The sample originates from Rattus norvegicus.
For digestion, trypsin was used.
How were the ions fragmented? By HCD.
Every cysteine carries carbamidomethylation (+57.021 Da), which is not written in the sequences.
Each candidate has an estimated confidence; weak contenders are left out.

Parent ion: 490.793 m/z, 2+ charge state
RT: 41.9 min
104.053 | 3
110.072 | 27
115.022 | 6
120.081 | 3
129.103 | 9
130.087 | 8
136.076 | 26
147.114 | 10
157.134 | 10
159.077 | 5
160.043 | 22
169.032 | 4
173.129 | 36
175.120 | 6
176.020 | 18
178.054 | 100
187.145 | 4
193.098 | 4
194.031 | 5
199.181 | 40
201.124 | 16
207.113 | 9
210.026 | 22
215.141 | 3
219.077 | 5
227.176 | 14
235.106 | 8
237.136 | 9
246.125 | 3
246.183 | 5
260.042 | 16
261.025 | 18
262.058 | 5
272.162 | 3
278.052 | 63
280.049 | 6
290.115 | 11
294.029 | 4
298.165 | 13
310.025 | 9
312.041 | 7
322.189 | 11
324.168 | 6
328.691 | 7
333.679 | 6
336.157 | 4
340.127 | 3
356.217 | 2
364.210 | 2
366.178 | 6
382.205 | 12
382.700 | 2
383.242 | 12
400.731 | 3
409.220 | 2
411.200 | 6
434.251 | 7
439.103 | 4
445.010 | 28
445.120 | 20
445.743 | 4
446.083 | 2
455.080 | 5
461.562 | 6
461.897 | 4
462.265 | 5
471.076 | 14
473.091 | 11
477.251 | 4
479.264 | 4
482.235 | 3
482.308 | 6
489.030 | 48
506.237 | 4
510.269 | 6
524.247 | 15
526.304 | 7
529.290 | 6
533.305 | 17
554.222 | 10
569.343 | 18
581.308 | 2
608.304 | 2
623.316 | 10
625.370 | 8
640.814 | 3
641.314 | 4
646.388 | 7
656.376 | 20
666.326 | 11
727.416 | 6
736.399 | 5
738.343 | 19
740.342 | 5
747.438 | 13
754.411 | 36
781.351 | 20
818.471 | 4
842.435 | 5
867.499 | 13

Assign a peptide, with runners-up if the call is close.
IIEVHIEK (99%)

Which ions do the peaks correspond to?
y1 = 147.11, y4 = 526.30, y5 = 625.37, y6 = 754.41, y7 = 867.50, y7^2+ = 434.25, b2 = 227.18, b3 = 356.22, y1-H2O = 129.10, y1-NH3 = 130.09, y6-H2O = 736.40, a2 = 199.18, Imm-H = 110.07